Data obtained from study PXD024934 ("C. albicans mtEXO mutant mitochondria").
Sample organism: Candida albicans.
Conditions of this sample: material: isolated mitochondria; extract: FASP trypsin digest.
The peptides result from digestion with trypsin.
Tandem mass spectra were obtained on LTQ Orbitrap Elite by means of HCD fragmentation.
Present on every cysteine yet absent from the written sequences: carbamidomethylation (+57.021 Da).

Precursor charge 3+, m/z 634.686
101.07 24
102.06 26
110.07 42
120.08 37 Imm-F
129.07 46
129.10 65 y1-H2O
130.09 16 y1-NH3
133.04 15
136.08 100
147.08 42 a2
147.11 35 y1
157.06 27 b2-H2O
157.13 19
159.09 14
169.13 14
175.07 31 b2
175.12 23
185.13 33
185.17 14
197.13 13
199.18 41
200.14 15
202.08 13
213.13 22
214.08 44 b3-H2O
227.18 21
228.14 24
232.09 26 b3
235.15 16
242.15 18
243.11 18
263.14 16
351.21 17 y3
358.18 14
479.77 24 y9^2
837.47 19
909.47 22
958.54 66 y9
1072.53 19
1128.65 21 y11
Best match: SSGASSALIGIPVKPADFGK
P(correct): 90%
Formula: C85H140N22O27 | Calculated mass: 1901.0258 Da | Intensity explained: 41% | Backbone bonds with an ion: 6 of 19 | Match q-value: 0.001 | Protein: Cytochrome b-c1 complex subunit 2, mitochondrial (QCR2, P83782) | Neutral mass: 1901.036 Da